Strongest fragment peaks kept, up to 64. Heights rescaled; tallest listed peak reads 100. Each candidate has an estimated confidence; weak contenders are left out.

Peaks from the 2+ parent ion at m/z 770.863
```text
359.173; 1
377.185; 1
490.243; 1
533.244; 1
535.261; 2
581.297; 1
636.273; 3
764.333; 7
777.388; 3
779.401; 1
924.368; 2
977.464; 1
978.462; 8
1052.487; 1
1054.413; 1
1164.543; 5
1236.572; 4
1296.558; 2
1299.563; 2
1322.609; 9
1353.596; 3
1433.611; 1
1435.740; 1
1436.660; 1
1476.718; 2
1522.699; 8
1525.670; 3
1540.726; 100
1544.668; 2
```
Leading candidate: AFSAWK[+86.0368]QM[+15.9949]GEQR
Probability correct: 0.90
Other possibilities: nothing close
Modifications: hydroxyisobutyrylation on K6 and oxidation on M8
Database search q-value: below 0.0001
Neutral mass: 1539.711 Da
Peak annotations: 1322.609 y10; 978.462 y7; 764.333 y6; 1164.543 y8; 777.388 b6; 636.273 y5; 359.173 b4-H2O; 1052.487 b8; 377.185 b4

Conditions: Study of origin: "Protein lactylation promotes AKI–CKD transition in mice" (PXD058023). Species: Mus musculus. Conditions of this sample: material: kidney. Protein cleavage by trypsin. Mass spectrometer used: timsTOF Pro. The peak lists were processed by MaxQuant, which moves fragments of known charge to their 1+ m/z.